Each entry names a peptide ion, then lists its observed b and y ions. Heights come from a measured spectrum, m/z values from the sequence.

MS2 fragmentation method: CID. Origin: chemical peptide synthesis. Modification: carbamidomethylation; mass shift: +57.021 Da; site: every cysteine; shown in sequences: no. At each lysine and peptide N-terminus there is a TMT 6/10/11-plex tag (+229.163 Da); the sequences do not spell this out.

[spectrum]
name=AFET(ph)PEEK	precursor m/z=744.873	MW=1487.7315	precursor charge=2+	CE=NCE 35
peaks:
301.207|0.04 "b1"
376.276|0.08 "y1"
448.276|0.03 "b2"
505.318|0.10 "y2"
577.318|0.10 "b3"
634.361|0.01 "y3"
731.414|1.00 "y4"
758.332|0.02 "b4"
912.428|0.01 "y5"
984.428|0.04 "b6"
1041.470|0.01 "y6"
1113.470|0.05 "b7"
1188.539|0.01 "y7"

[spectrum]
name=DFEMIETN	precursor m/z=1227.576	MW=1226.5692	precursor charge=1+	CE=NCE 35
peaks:
345.197|0.02 "b1"
492.266|0.06 "b2"
621.308|0.40 "b3"
752.349|0.69 "b4"
865.433|0.72 "b5"
883.387|0.01 "y7"
994.475|1.00 "b6"
1095.523|0.54 "b7"

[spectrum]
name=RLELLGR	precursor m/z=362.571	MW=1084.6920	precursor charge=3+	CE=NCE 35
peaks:
116.574|0.03 "y2²⁺"
173.116|0.08 "y3²⁺"
175.119|0.17 "y1"
193.639|0.24 "b1²⁺"
229.658|0.05 "y4²⁺"
232.140|0.42 "y2"
250.181|0.06 "b2²⁺"
314.703|1.00 "b3²⁺"
345.224|0.88 "y3"
350.721|0.02 "y6²⁺"
371.245|0.21 "b4²⁺"
386.271|0.03 "b1"
427.787|0.33 "b5²⁺"
456.297|0.54 "b6²⁺"
458.309|0.71 "y4"
587.351|0.09 "y5"
628.398|0.01 "b3"
700.435|0.07 "y6"
741.482|0.03 "b4"

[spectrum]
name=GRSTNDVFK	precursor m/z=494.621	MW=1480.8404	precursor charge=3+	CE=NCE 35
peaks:
222.150|0.02 "b2²⁺"
262.176|0.01 "y2²⁺"
265.666|0.01 "b3²⁺"
287.192|0.01 "b1"
316.190|0.01 "b4²⁺"
373.211|0.06 "b5²⁺"
376.276|0.16 "y1"
426.245|0.03 "y5²⁺"
430.725|1.00 "b6²⁺"
443.293|0.01 "b2"
476.769|0.14 "y6²⁺"
480.259|0.13 "b7²⁺"
523.344|0.30 "y2"
530.325|0.02 "b3"
553.793|0.05 "b8²⁺"
598.335|0.01 "y8²⁺"
622.413|0.50 "y3"
631.372|0.02 "b4"
737.440|0.03 "y4"
860.442|0.02 "b6"

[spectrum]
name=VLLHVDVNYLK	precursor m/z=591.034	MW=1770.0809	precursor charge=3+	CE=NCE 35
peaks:
329.239|0.02 "b1"
346.736|0.37 "b4²⁺"
376.276|0.30 "y1"
396.271|0.10 "b5²⁺"
442.323|0.03 "b2"
453.784|1.00 "b6²⁺"
489.360|0.67 "y2"
490.784|0.13 "y6²⁺"
503.318|0.26 "b7²⁺"
540.319|0.01 "y7²⁺"
555.407|0.22 "b3"
560.340|0.40 "b8²⁺"
608.848|0.01 "y8²⁺"
641.871|0.76 "b9²⁺"
652.423|0.29 "y3"
692.466|0.14 "b4"
698.414|0.18 "b10²⁺"
766.466|0.37 "y4"
791.534|0.03 "b5"
865.534|0.09 "y5"
906.561|0.02 "b6"
980.561|0.13 "y6"
1005.629|0.01 "b7"
1079.630|0.02 "y7"

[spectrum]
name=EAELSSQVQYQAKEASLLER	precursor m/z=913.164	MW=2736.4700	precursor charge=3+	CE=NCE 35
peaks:
304.162|0.06 "y2"
359.213|0.29 "b1"
417.246|0.03 "y3"
430.250|0.15 "b2"
530.330|0.15 "y4"
559.292|0.59 "b3"
587.853|0.09 "y8²⁺"
617.362|0.24 "y5"
623.372|0.21 "y9²⁺"
672.377|0.53 "b4"
687.401|0.21 "y10²⁺"
688.399|0.50 "y6"
759.409|0.26 "b5"
768.933|0.38 "y11²⁺"
817.441|0.32 "y7"
832.962|0.29 "y12²⁺"
846.441|0.18 "b6"
882.496|0.35 "y13²⁺"
946.526|0.18 "y14²⁺"
961.025|0.62 "b13²⁺"
974.499|0.35 "b7"
990.042|0.12 "y15²⁺"
1025.547|1.00 "b14²⁺"
1033.558|0.59 "y16²⁺"
1061.065|0.56 "b15²⁺"
1073.568|0.35 "b8"
1090.100|0.82 "y17²⁺"
1104.581|0.35 "b16²⁺"
1154.621|0.29 "y18²⁺"
1161.123|0.35 "b17²⁺"
1174.699|0.18 "y8"
1190.140|0.97 "y19²⁺"
1201.626|0.41 "b9"
1217.665|0.32 "b18²⁺"
1245.736|0.35 "y9"
1282.186|1.00 "b19²⁺"
1364.690|0.09 "b10"
1373.795|0.18 "y10"
1492.748|0.09 "b11"
1536.858|0.12 "y11"
1563.785|0.09 "b12"
1664.917|0.09 "y12"
1763.985|0.09 "y13"

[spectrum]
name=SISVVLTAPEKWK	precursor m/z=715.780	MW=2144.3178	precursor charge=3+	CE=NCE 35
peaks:
317.202|0.04 "b1"
376.276|0.12 "y1"
430.286|0.22 "b2"
460.310|0.14 "y3²⁺"
517.318|0.08 "b3"
524.831|0.03 "y4²⁺"
562.355|0.12 "y2"
573.358|0.44 "y5²⁺"
608.876|0.16 "y6²⁺"
616.387|0.26 "b4"
659.400|1.00 "y7²⁺"
765.476|0.13 "y9²⁺"
792.492|0.10 "b11²⁺"
815.011|0.05 "y10²⁺"
828.539|0.10 "b6"
858.527|0.09 "y11²⁺"
885.532|0.05 "b12²⁺"
915.069|0.05 "y12²⁺"
919.613|0.03 "y3"
929.587|0.06 "b7"
1000.624|0.19 "b8"
1048.656|0.01 "y4"
1145.708|0.19 "y5"
1216.745|0.04 "y6"
1226.719|0.03 "b10"
1317.793|0.03 "y7"
1430.877|0.01 "y8"

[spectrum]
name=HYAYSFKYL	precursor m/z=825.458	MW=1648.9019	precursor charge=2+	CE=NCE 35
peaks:
367.229|0.31 "b1"
530.292|0.27 "b2"
601.330|0.31 "b3"
642.347|0.03 "y8²⁺"
652.423|0.14 "y3"
678.379|1.00 "b7²⁺"
759.911|0.69 "b8²⁺"
764.393|0.21 "b4"
799.492|0.15 "y4"
851.425|0.06 "b5"
886.524|0.30 "y5"
998.493|0.07 "b6"
1049.587|0.43 "y6"
1120.624|0.54 "y7"
1283.687|0.57 "y8"

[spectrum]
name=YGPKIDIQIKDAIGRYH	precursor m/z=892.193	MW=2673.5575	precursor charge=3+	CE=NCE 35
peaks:
393.234|0.03 "b1"
532.263|0.05 "y4"
566.842|0.33 "b6²⁺"
594.838|0.03 "y8²⁺"
623.384|0.05 "b7²⁺"
651.380|0.05 "y9²⁺"
687.413|0.08 "b8²⁺"
715.409|0.05 "y10²⁺"
716.384|0.38 "y6"
743.955|0.08 "b9²⁺"
771.951|0.90 "y11²⁺"
829.465|0.08 "y12²⁺"
831.411|0.15 "y7"
904.566|0.05 "b4"
922.584|0.10 "b10²⁺"
980.098|1.00 "b11²⁺"
1015.616|0.05 "b12²⁺"
1017.650|0.08 "b5"
1064.636|0.08 "y14²⁺"
1072.158|0.10 "b13²⁺"
1100.669|0.05 "b14²⁺"
1113.162|0.03 "y15²⁺"
1132.677|0.54 "b6"
1141.673|0.18 "y16²⁺"
1178.720|0.03 "b15²⁺"
1188.669|0.05 "y8"
1245.761|0.05 "b7"
1260.251|0.59 "b16²⁺"
1301.753|0.03 "y9"
1542.895|0.08 "y11"

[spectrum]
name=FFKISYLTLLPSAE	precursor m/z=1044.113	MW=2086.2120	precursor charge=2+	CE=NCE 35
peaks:
403.182|0.06 "y4"
516.266|0.03 "y5"
679.418|0.05 "b7²⁺"
730.398|0.19 "y7"
786.484|0.41 "b9²⁺"
843.482|1.00 "y8"
970.587|0.02 "b13²⁺"
994.649|0.02 "b4"
1357.828|0.02 "b7"
1571.960|0.02 "b9"
1685.044|0.03 "b10"

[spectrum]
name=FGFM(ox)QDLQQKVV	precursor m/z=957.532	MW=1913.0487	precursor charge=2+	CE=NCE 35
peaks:
377.239|0.07 "b1"
434.260|0.05 "b2"
472.311|0.03 "y6²⁺"
574.413|0.10 "y3"
581.328|0.16 "b3"
667.371|0.02 "y9²⁺"
702.471|0.10 "y4"
728.364|0.08 "b4"
769.416|0.27 "y11²⁺"
830.530|0.11 "y5"
849.458|0.73 "b10²⁺"
856.422|0.05 "b5"
898.992|1.00 "b11²⁺"
971.449|0.20 "b6"
1058.641|0.10 "y7"
1084.533|0.07 "b7"
1186.699|0.09 "y8"
1212.592|0.06 "b8"
1333.735|0.04 "y9"
1340.651|0.04 "b9"
1480.803|0.01 "y10"
1537.825|0.07 "y11"
1697.909|0.01 "b10"